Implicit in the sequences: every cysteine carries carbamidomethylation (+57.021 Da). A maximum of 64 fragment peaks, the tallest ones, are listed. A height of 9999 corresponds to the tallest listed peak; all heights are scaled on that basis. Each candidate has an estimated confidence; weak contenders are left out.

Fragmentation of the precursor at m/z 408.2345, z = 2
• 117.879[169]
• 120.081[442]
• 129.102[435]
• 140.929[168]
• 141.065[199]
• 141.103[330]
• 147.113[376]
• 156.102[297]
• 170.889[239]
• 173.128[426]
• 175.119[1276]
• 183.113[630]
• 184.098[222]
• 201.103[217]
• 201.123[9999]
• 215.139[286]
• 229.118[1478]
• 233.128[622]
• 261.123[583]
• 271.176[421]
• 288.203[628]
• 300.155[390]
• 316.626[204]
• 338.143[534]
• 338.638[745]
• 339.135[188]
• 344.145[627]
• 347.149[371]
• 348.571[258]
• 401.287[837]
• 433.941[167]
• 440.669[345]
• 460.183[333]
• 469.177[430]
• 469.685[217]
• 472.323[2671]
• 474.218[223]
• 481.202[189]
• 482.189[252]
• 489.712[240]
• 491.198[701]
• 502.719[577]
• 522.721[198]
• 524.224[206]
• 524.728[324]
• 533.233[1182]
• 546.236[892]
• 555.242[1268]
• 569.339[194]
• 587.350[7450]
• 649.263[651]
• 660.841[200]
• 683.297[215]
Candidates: {"DLDALIR": "very strong"}
Mods: none
Precursor neutral mass: 814.454 Da
Residues the ladder does not order: D1-L2
Fragment annotation:
• 117.879[169] "?"
• 120.081[442] "?"
• 129.102[435] "?"
• 140.929[168] "?"
• 141.065[199] "?"
• 141.103[330] "?"
• 147.113[376] "?"
• 156.102[297] "?"
• 170.889[239] "?"
• 173.128[426] "?"
• 175.119[1276] "y1"
• 183.113[630] "?"
• 184.098[222] "?"
• 201.103[217] "?"
• 201.123[9999] "a2"
• 215.139[286] "?"
• 229.118[1478] "b2"
• 233.128[622] "?"
• 261.123[583] "?"
• 271.176[421] "y2-NH3"
• 288.203[628] "y2"
• 300.155[390] "internal LDA"
• 316.626[204] "?"
• 338.143[534] "?"
• 338.638[745] "?"
• 339.135[188] "?"
• 344.145[627] "b3"
• 347.149[371] "?"
• 348.571[258] "?"
• 401.287[837] "y3"
• 433.941[167] "?"
• 440.669[345] "?"
• 460.183[333] "?"
• 469.177[430] "?"
• 469.685[217] "?"
• 472.323[2671] "y4"
• 474.218[223] "?"
• 481.202[189] "?"
• 482.189[252] "?"
• 489.712[240] "?"
• 491.198[701] "?"
• 502.719[577] "?"
• 522.721[198] "?"
• 524.224[206] "?"
• 524.728[324] "?"
• 533.233[1182] "?"
• 546.236[892] "?"
• 555.242[1268] "?"
• 569.339[194] "y5-H2O"
• 587.350[7450] "y5"
• 649.263[651] "?"
• 660.841[200] "?"
• 683.297[215] "?"

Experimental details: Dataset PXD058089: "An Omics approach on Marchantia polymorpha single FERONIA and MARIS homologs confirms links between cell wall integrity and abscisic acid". Sample organism: Marchantia polymorpha. Sample conditions: run type: fraction series; material: thallus with rhizoids; pooled conditions: Tak-1, Tak-2, Mpfer-1, Mpmri-1; extract: strong cation exchange fractionation; fraction: SCX fraction 5. Digestion was done with trypsin. Mass spectrometer Q Exactive Plus, fragmentation HCD.